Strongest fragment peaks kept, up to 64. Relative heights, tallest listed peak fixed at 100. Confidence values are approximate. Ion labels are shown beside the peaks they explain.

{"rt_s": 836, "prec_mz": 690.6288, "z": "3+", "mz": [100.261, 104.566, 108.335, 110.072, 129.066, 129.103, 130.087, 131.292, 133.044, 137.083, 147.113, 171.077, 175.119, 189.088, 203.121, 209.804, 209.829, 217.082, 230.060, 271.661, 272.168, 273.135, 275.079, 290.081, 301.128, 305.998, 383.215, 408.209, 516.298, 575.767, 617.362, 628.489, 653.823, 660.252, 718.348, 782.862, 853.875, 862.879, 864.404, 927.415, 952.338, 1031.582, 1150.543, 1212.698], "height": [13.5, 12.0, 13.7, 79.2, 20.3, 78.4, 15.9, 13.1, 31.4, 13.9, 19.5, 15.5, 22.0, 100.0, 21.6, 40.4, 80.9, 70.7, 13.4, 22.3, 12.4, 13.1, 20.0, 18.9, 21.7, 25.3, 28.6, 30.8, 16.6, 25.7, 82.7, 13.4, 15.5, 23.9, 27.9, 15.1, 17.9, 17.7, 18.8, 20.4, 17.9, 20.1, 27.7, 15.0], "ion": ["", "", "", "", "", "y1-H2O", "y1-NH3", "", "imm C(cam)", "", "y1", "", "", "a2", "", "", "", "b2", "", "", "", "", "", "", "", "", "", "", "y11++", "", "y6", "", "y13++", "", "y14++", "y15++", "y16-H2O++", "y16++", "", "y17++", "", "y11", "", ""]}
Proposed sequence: SEEC(cam)EEC(cam)N(deam)GTGAKPGTSKK, probability 0.90
Mods: carbamidomethylation on C4, carbamidomethylation on C7 and deamidation on N8; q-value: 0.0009; Taxon: Clostridioides difficile; Neutral mass: 2068.865 Da

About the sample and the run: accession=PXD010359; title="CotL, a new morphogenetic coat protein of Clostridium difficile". Species: Clostridioides difficile 630. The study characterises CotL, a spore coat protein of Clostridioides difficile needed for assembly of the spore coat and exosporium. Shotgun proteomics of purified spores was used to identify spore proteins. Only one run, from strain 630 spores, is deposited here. Recorded for this sample: strain: 630; material: spores; extract: total spore proteins, urea 8 M. Proteins were cut into peptides with trypsin. Mass spectrometer: Q Exactive HF. Fragmentation method: HCD.